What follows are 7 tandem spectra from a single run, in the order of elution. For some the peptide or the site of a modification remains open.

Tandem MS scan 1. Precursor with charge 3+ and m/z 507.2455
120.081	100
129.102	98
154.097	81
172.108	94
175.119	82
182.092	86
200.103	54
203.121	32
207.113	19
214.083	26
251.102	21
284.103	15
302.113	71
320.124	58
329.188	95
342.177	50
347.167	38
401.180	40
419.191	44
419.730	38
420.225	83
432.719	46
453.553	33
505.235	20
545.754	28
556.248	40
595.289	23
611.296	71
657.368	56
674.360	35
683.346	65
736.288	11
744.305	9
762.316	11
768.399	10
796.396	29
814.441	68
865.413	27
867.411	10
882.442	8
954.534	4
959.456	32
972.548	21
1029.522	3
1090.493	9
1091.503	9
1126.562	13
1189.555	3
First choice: GSSVVMYSNEKYR (90%)
Calculated mass: 1518.7137 Da
Precursor mass error: +0.7 ppm
Backbone bonds with an ion: 5 of 12
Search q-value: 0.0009
From protein: Sphingosine-1-phosphate lyase 1 (Sgpl1, Q8R0X7)
Measured neutral mass: 1518.715 Da
Residues the ladder does not order: G1-V4, S8-Y12
Peak labels: 175.119: y1; 214.083: b3-H2O; 545.754: y8++; 595.289: y9++; 796.396: y6; 959.456: y7; 1090.493: y8; 1091.503: y8 M+1; 1189.555: y9

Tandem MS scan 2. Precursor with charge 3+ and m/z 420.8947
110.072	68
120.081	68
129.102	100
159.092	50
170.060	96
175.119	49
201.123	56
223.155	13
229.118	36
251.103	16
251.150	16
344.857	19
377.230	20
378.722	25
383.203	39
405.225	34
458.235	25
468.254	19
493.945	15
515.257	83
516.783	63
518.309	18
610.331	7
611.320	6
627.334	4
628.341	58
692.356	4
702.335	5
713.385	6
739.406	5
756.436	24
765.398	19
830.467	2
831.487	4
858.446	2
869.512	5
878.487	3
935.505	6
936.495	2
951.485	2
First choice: LDPGLHLGPGER (99%)
Calculated mass: 1259.6622 Da
Precursor mass error: +0.0 ppm
Backbone bonds with an ion: 8 of 11
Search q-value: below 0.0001
From protein: Kinesin-like protein KIFC1 (Kifc1, Q9QWT9)
Measured neutral mass: 1259.662 Da
Residues the ladder does not order: L1-D2, P9-E11
Peak labels: 110.072: H immonium; 175.119: y1; 201.123: a2; 223.155: int(LH-CO); 229.118: b2; 251.150: int(LH); 344.857: y10+++; 383.203: y7++; 405.225: int(PGLH); 458.235: y4; 468.254: y9++; 515.257: y5; 516.783: y10++; 518.309: int(PGLHL); 610.331: y6-H2O; 611.320: y6-NH3; 628.341: y6; 765.398: y7; 878.487: y8; 935.505: y9

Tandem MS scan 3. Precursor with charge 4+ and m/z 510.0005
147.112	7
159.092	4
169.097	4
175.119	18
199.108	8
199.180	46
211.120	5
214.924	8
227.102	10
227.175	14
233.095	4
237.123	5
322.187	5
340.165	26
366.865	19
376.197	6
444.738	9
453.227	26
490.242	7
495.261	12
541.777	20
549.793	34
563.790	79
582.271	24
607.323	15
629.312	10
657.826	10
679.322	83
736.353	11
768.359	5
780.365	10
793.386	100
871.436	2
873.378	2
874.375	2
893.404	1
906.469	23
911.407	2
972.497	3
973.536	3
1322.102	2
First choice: ARFDRLETHMTPEMFR (99%)
Calculated mass: 2035.9720 Da
Precursor mass error: +0.4 ppm
Backbone bonds with an ion: 10 of 15
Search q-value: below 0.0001
From protein: ATP-dependent RNA helicase A (Dhx9, O70133)
Measured neutral mass: 2035.973 Da
Residues the ladder does not order: A1-D4, R5-E7
Peak labels: 175.119: y1; 199.108: int(TP); 211.120: b2-NH3; 227.102: int(PE); 233.095: int(MT); 322.187: y2; 340.165: y5++; 376.197: b9+++; 444.738: b7++; 453.227: y3; 490.242: b4; 495.261: b8++; 563.790: b9++; 582.271: y4; 629.312: b10++; 679.322: y5; 780.365: y6; 871.436: b7-NH3; 893.404: y7-H2O; 911.407: y7; 972.497: b8-NH3

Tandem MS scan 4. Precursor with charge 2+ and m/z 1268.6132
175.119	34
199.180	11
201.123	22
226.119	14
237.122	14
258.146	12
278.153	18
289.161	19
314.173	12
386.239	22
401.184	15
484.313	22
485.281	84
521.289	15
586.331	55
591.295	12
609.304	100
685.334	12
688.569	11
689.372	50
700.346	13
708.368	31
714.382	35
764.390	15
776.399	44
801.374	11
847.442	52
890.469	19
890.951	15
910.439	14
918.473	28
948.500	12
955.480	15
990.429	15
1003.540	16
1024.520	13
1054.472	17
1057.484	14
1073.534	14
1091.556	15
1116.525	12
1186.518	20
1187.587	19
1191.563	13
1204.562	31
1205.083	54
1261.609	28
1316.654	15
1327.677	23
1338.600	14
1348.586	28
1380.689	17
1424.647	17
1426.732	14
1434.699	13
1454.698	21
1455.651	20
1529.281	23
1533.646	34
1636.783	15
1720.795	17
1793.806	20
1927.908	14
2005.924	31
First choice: IIKEMQFITMDEFSDVPAYMK (90%)
Calculated mass: 2535.2099 Da
Precursor mass error: +0.8 ppm
Backbone bonds with an ion: 9 of 20
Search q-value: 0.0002
From protein: SKA complex subunit 1 (Ska1, Q9CPV1)
Measured neutral mass: 2535.212 Da
Residues the ladder does not order: I1-E4, M5-Q6, T9-E12, S14-D15, P17-Y19, M20-K21
Peak labels: 199.180: a2; 278.153: y2; 484.313: b4; 609.304: y5; 708.368: y6; 890.469: b7; 910.439: y8; 1057.484: y9; 1533.646: y13; 1793.806: y15; 1927.908: b16

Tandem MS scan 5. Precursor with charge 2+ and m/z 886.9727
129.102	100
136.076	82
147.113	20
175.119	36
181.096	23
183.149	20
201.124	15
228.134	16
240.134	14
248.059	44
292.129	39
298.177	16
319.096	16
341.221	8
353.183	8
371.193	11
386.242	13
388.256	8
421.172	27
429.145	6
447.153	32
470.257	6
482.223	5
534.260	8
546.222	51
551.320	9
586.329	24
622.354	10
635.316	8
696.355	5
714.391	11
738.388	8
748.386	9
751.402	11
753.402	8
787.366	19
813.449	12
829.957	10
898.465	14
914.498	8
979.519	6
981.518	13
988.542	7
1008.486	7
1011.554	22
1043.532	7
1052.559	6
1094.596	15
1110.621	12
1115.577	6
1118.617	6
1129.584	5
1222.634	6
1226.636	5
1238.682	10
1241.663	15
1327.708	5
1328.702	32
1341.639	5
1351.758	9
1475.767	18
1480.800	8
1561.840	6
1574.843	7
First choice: TPVFSFLDLTYWKR (99%)
Calculated mass: 1771.9297 Da
Precursor mass error: +0.6 ppm
Backbone bonds with an ion: 8 of 13
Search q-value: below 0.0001
From protein: SIN3-HDAC complex-associated factor (Sinhcaf, Q8C8M1)
Measured neutral mass: 1771.931 Da
Residues the ladder does not order: T1-P2, D8-L9, T10-K13
Peak labels: 136.076: Y immonium; 175.119: y1; 181.096: b2-H2O; 298.177: b3; 738.388: y11++; 753.402: y5; 981.518: y7; 1094.596: y8; 1241.663: y9; 1328.702: y10; 1475.767: y11; 1574.843: y12

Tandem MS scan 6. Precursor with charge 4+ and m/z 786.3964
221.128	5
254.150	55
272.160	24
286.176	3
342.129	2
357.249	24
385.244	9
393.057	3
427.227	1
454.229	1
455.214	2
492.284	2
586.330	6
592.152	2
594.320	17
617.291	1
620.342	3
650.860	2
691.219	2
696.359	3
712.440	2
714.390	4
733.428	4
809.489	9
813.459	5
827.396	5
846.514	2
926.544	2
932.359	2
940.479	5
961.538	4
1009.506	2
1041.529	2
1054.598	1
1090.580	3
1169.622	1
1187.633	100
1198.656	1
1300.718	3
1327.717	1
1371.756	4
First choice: TFPVQEYFLEDCIQMTQFIPPPKDKK (60%)
Measured neutral mass: 3141.556 Da
Peak labels: 221.128: a2; 427.227: b4-H2O; 712.440: y6; 809.489: y7; 1009.506: y17++

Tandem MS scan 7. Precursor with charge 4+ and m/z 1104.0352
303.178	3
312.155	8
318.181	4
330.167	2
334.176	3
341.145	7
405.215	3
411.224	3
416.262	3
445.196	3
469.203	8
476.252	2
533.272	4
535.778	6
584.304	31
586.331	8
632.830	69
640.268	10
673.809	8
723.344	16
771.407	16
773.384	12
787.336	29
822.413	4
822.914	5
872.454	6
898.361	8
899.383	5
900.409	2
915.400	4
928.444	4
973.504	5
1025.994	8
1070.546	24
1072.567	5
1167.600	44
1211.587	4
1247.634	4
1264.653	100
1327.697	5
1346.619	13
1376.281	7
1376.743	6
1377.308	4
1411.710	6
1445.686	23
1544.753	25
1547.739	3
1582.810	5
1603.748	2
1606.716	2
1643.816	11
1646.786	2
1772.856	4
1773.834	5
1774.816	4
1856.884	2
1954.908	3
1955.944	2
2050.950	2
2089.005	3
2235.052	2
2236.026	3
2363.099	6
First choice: VAYAQIDWHDFVVVETVDFQPNEQGNFPPPTTPEELGAR (99%)
Calculated mass: 4412.1026 Da
Precursor mass error: +2.1 ppm
Backbone bonds with an ion: 19 of 38
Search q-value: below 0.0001
From protein: Splicing factor 3A subunit 1 (Sf3a1, Q8K4Z5)
Measured neutral mass: 4412.112 Da
Residues the ladder does not order: V1-Y3, I6-F11, T16-F19, P21-N26, P33-E35, G37-R39
Peak labels: 303.178: y3; 312.155: int(VET-H2O); 330.167: int(VET); 334.176: b3; 341.145: int(PNE); 405.215: b4; 416.262: y4; 445.196: int(ETVD); 469.203: int(QPNE); 476.252: int(YAQI); 533.272: b5; 535.778: y10++; 584.304: y11++; 632.830: y12++; 640.268: int(PNEQGN); 673.809: b11++; 723.344: b12++; 771.407: y7; 822.413: b14++; 822.914: b14++ M+1; 872.454: y8; 928.444: b16-H2O++; 973.504: y9; 1025.994: y19++; 1070.546: y10; 1167.600: y11; 1247.634: y12-NH3; 1264.653: y12; 1346.619: b11; 1411.710: y13; 1445.686: b12; 1544.753: b13; 1643.816: b14; 1772.856: b15; 1856.884: b16-NH3; 1955.944: b17-NH3; 2235.052: b19

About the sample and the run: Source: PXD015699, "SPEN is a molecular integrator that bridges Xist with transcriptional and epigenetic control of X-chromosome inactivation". Species of origin: Mus musculus. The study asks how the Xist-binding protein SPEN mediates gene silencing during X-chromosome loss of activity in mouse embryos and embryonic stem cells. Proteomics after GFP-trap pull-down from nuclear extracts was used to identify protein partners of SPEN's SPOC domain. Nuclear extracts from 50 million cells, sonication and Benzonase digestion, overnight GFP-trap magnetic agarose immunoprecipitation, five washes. Sample conditions: material: nuclear extract; extract: GFP-trap immunoprecipitate. Protein digestion was performed with trypsin. Spectra were recorded on Q Exactive HF-X using HCD fragmentation.